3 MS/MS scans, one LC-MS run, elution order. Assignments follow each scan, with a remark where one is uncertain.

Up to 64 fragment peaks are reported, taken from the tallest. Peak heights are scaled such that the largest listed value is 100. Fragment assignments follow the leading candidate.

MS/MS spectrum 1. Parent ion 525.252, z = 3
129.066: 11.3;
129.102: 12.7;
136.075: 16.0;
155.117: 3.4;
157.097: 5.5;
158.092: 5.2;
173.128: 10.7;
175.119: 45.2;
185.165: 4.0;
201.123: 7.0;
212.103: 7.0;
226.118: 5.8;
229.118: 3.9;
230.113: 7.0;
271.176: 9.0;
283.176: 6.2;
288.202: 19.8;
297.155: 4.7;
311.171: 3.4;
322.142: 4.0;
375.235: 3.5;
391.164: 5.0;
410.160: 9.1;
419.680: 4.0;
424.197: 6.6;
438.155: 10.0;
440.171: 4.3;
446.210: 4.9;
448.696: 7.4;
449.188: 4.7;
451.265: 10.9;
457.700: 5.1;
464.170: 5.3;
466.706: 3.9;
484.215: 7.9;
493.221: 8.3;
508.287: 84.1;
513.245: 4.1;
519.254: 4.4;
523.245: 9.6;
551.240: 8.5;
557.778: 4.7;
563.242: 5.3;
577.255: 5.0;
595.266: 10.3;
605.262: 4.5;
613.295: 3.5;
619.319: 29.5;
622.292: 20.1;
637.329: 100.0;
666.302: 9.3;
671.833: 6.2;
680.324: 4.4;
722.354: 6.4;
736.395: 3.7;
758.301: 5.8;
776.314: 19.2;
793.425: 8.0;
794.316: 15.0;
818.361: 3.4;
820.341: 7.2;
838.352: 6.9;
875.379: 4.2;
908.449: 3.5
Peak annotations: 175.119 [y1], 288.202 [y2], 451.265 [y3], 508.287 [y4], 637.329 [y5], 736.395 [y6], 793.425 [y7], 908.449 [y8], 129.066 [b2], 230.113 [b3], 595.266 [b6], 666.302 [b7], 838.352 [b9], 158.092 [y1-17], 271.176 [y2-17], 619.319 [y5-18], 446.210 [y8-17^2], 212.103 [b3-18], 311.171 [b4-18], 464.170 [b5-18], 577.255 [b6-18], 820.341 [b9-18], 129.102 [int(GV-28)], 157.097 [int(GV)], 173.128 [int(TV-28)], 201.123 [int(TV)], 229.118 [int(VE)], 136.075 [immonium Y]
Candidate: GATVELADGVEGYLR plus an aluminium ion in place of three protons (+23.958 Da), site not determined 0.90

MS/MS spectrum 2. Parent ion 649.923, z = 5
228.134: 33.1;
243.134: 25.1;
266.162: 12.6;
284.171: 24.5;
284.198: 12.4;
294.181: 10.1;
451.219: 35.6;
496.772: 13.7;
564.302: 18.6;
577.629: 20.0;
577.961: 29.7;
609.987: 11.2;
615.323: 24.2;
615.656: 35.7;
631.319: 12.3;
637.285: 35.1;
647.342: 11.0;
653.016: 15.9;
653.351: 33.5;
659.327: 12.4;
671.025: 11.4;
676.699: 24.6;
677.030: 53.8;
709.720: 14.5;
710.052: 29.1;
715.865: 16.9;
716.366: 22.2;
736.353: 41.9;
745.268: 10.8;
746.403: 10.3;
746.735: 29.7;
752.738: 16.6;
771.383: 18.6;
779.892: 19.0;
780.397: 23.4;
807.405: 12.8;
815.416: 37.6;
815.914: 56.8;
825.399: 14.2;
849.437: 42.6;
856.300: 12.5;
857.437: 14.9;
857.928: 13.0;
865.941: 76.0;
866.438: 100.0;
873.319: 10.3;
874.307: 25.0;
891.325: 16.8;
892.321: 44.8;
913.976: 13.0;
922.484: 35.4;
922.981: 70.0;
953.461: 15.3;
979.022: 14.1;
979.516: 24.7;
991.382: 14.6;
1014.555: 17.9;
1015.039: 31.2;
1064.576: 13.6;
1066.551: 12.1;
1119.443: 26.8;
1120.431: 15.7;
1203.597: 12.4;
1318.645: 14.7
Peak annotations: 284.171 [y2], 631.319 [y5], 825.399 [y7], 953.461 [y8], 1066.551 [y9], 1203.597 [y10], 659.327 [y11^2], 715.865 [y12^2], 779.892 [y13^2], 815.416 [y14^2], 865.941 [y15^2], 577.629 [y15^3], 922.484 [y16^2], 615.323 [y16^3], 979.022 [y17^2], 653.016 [y17^3], 1014.555 [y18^2], 676.699 [y18^3], 709.720 [y19^3], 892.321 [b9], 991.382 [b10], 1119.443 [b11], 266.162 [y2-18], 771.383 [y13-17^2], 857.437 [y15-17^2], 913.976 [y16-17^2], 745.268 [b8-18], 874.307 [b9-18], 284.198 [int(VAL)], 577.961 [y15^3 isotope], 615.656 [y16^3 isotope], 653.351 [y17^3 isotope], 677.030 [y18^3 isotope], 710.052 [y19^3 isotope], 716.366 [y12^2 isotope], 780.397 [y13^2 isotope], 815.914 [y14^2 isotope], 866.438 [y15^2 isotope], 922.981 [y16^2 isotope], 979.516 [y17^2 isotope]
Candidate: DAN(deam)DTGSTEVQVALLTAQINHLQGHFAEHK 0.80 / anything else 0.20

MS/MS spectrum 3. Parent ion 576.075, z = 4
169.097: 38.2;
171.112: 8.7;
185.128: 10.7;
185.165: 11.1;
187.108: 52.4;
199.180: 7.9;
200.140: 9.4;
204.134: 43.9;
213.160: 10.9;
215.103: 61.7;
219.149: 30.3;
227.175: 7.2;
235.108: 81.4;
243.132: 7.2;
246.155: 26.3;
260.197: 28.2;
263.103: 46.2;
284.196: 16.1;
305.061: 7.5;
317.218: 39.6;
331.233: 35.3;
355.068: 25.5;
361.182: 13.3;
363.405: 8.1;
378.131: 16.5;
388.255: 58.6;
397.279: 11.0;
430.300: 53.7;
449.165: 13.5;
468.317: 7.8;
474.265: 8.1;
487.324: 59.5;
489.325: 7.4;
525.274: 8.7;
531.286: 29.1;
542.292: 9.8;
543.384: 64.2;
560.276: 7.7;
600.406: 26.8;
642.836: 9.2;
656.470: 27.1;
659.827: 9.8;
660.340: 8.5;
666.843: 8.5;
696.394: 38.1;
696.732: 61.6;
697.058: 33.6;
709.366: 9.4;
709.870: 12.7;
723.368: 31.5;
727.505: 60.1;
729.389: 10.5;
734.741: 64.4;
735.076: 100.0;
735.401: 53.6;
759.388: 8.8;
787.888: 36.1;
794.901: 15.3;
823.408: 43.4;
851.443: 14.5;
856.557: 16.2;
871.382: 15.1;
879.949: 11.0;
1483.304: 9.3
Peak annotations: 260.197 [y2], 331.233 [y3], 430.300 [y4], 543.384 [y5], 656.470 [y6], 727.505 [y7], 856.557 [y8], 696.394 [y18^3], 734.741 [y19^3], 215.103 [b2], 723.368 [b12^2], 787.888 [b13^2], 823.408 [b14^2], 879.949 [b15^2], 187.108 [a2], 284.196 [int(LVA)], 378.131 [int(DFD)], 397.279 [int(ALLV)], 449.165 [int(DFDA)], 696.732 [y18^3 isotope], 735.076 [y19^3 isotope]
Candidate: VDFDADK(cam)LKENLEALLVALK 0.10 / VDFDADKLK(cam)ENLEALLVALK 0.10 / VDFDADKLKE(cam)NLEALLVALK 0.05 / VDFDAD(cam)KLKENLEALLVALK 0.05 / anything else 0.70
The doubt is over which residue is modified.

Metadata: Conditions of this sample: method: data-dependent acquisition. Cleavage enzyme: trypsin. Fragment ions were generated by HCD.